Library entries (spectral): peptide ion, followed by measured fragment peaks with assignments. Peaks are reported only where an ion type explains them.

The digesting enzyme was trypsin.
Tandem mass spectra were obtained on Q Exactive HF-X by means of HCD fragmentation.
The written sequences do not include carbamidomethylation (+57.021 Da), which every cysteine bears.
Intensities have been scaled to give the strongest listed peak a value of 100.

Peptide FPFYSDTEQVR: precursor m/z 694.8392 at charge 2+
120.083:100 <imm. F>
245.132:34 <b2+>
217.137:33 <a2+>
997.473:32 <y8+>
834.407:30 <y7+>
175.122:24 <y1+>
136.078:23 <imm. Y>
1144.543:23 <y9+>
621.308:17 <y10++>
1127.526:15 <y9-NH3+>
632.346:12 <y5+>
747.371:10 <y6+>
101.073:8 <imm. Q>
102.056:7 <imm. E>
392.200:5 <b3+>
408.197:5 <int. PFY>
555.263:5 <b4+>
P(correct): 0.99

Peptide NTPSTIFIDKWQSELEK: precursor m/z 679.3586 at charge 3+
910.987:100 <y15++>
188.105:90 <a2+>
216.101:56 <b2+>
147.115:35 <y1+>
711.877:32 <y11++>
607.661:31 <y15+++>
129.104:30 <y1-H2O+>
862.460:29 <y14++>
673.686:27 <p-NH3+++>
919.467:24 <y7+>
673.356:19 <p-H2O+++>
229.123:18 <int. ID>
1162.592:17 <y9+>
818.944:17 <y13++>
605.323:17 <y5+>
185.094:16 <int. PS>
1422.742:15 <y11+>
130.088:14 <y1-NH3+>
768.421:14 <y12++>
399.231:13 <int. PSTI>
120.083:13 <imm. F>
546.299:12 <int. PSTIF>
389.243:12 <y3+>
733.378:11 <y6+>
102.057:11 <imm. E>
276.160:11 <y2+>
371.235:11 <y3-H2O+>
157.099:10 <int. PS-CO>
1047.553:10 <y8+>
258.149:10 <y2-H2O+>
1275.669:10 <y10+>
902.483:9 <y15-NH3++>
638.340:9 <y10++>
215.142:8 <int. TI>
201.126:8 <int. ID-CO>
159.093:7 <imm. W>
244.134:7 <int. DK>
187.147:6 <int. TI-CO>
197.132:6 <int. TI-H2O>
524.280:6 <y8++>
901.987:6 <y15-H2O++>
243.136:6 <int. EL>
P(correct): 0.99

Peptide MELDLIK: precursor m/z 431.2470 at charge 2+
104.055:100 <imm. M>
730.444:72 <y6+>
601.400:72 <y5+>
233.099:64 <a2+>
261.094:36 <b2+>
147.115:35 <y1+>
342.207:32 <int. LDL>
260.200:23 <y2+>
129.104:22 <y1-H2O+>
471.252:19 <int. ELDL>
130.088:18 <y1-NH3+>
373.286:17 <y3+>
358.166:17 <int. ELD>
488.314:17 <y4+>
712.433:13 <y6-H2O+>
215.142:12 <int. EL-CO>
201.126:10 <int. LD-CO>
229.121:9 <int. LD>
340.154:8 <int. ELD-H2O>
489.207:7 <b4+>
225.127:5 <int. EL-H2O>
199.184:4 <int. LI-CO>
455.293:3 <int. LDLI>
422.737:3 <p-NH3++>
242.190:3 <y2-H2O+>
102.057:2 <imm. E>
243.138:2 <int. EL>
227.179:2 <int. LI>
P(correct): 0.99

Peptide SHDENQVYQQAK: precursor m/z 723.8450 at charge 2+
225.102:100 <b2+>
1222.588:39 <y10+>
637.338:26 <y5+>
810.353:21 <b7+>
340.128:21 <b3+>
715.332:20 <p-NH3++>
218.153:17 <y2+>
147.115:15 <y1+>
736.400:14 <y6+>
129.104:14 <y1-H2O+>
1107.561:13 <y9+>
711.280:13 <b6+>
469.173:13 <b4+>
197.106:13 <a2+>
680.322:12 <y11++>
978.510:12 <y8+>
346.211:11 <y3+>
973.418:10 <b8+>
474.272:10 <y4+>
583.217:10 <b5+>
329.187:9 <y3-NH3+>
328.202:8 <y3-H2O+>
864.464:8 <y7+>
110.073:7 <imm. H>
136.077:6 <imm. Y>
457.246:6 <y4-NH3+>
292.133:6 <int. YQ>
456.262:5 <y4-H2O+>
1101.472:5 <b9+>
200.106:5 <int. QA>
420.194:5 <int. YQQ>
P(correct): 0.99

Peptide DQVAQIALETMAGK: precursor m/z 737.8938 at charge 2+
244.096:100 <b2+>
343.166:37 <b3+>
129.104:30 <y1-H2O+>
820.434:29 <y8+>
1132.619:26 <y11+>
933.520:21 <y9+>
186.126:16 <y2-H2O+>
1061.578:15 <y10+>
414.203:12 <b4+>
507.268:12 <y5+>
749.396:12 <y7+>
227.069:11 <b2-NH3+>
1231.688:9 <y12+>
275.175:9 <y3+>
636.311:8 <y6+>
204.137:8 <y2+>
147.115:8 <y1+>
226.086:7 <b2-H2O+>
299.177:7 <int. QVA>
185.131:6 <int. IA>
406.217:6 <y4+>
215.142:6 <int. LE-CO>
200.105:5 <int. AQ>
216.101:5 <a2+>
157.136:4 <int. IA-CO>
171.115:4 <int. VA>
130.088:4 <y1-NH3+>
397.173:4 <b4-NH3+>
243.135:4 <int. LE>
102.057:4 <imm. E>
655.351:3 <b6+>
129.068:3 <int. AG>
627.353:3 <a6+>
104.055:3 <imm. M>
326.139:3 <b3-NH3+>
525.241:3 <b5-NH3+>
313.191:3 <int. AQI>
101.073:2 <imm. Q>
325.154:2 <b3-H2O+>
143.120:2 <int. VA-CO>
384.229:2 <int. AQIA>
P(correct): 0.99

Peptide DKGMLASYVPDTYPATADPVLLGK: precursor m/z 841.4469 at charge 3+
1081.639:100 <y11+>
136.078:78 <imm. Y>
541.323:72 <y11++>
626.432:56 <y6+>
965.487:54 <b9+>
913.546:32 <y9+>
314.139:31 <int. PDT>
296.128:28 <int. PDT-H2O>
532.318:25 <y11-H2O++>
169.099:23 <int. PA>
984.587:20 <y10+>
456.215:18 <int. PATAD>
1441.685:18 <b13+>
204.137:17 <y2+>
1278.621:16 <b12+>
741.461:15 <y7+>
812.498:15 <y8+>
141.104:14 <int. PA-CO>
213.090:14 <int. PD>
317.222:13 <y3+>
866.417:13 <b8+>
1260.609:11 <b12-H2O+>
430.308:10 <y4+>
129.104:10 <y1-H2O+>
616.317:9 <b6+>
477.203:9 <int. PDTY>
270.148:8 <int. PAT>
779.416:8 <y15++>
947.475:8 <b9-H2O+>
622.856:8 <y12++>
147.115:7 <y1+>
703.351:7 <b7+>
1423.683:6 <b13-H2O+>
251.106:6 <int. SY>
545.283:6 <b5+>
1063.636:6 <y11-H2O+>
639.812:5 <b12++>
937.498:5 <a9+>
252.137:5 <int. PAT-H2O>
1177.580:5 <b11+>
310.216:4 <int. PVL>
157.136:4 <int. LA-CO>
226.122:4 <b2-H2O+>
423.302:4 <int. PVLL>
185.130:4 <int. LA>
186.126:4 <y2-H2O+>
1424.665:3 <b13-NH3+>
261.126:3 <int. YP>
312.159:3 <int. VPD>
130.088:3 <y1-NH3+>
197.130:3 <int. VP>
217.084:3 <int. DT>
341.184:3 <int. PATA>
P(correct): 0.99